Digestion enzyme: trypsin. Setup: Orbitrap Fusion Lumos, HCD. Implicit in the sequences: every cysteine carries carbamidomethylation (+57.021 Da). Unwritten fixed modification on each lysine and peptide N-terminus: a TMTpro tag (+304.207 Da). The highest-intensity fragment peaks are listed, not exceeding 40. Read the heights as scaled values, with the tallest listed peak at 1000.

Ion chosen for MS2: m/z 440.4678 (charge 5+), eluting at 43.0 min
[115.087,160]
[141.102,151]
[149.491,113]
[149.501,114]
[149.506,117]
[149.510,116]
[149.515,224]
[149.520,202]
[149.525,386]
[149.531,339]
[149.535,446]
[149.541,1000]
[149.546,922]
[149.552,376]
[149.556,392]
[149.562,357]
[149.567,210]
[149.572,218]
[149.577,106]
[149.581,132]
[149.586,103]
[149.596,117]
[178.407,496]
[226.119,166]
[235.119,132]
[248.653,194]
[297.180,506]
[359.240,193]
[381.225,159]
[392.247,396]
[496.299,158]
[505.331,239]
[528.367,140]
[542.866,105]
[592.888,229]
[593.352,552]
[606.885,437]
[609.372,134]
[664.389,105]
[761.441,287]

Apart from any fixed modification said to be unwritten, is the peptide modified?
No, there is none to report.

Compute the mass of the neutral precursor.
Result 2197.303 Da; calc: (m/z − 1.00728) × 5.

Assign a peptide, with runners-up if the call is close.
SIVIRPLEPQPAPHLAR
Chance of being right: 0.99

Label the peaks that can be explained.
248.653: y4 2+
297.180: y5 2+
359.240: y3
381.225: y7 2+
392.247: b1
496.299: y4
505.331: b2
593.352: y5
606.885: b8 2+
664.389: y6
761.441: y7

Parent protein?
116 kDa U5 small nuclear ribonucleoprotein component (EFTUD2, Q15029), residues 915 to 931.

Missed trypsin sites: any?
No missed sites.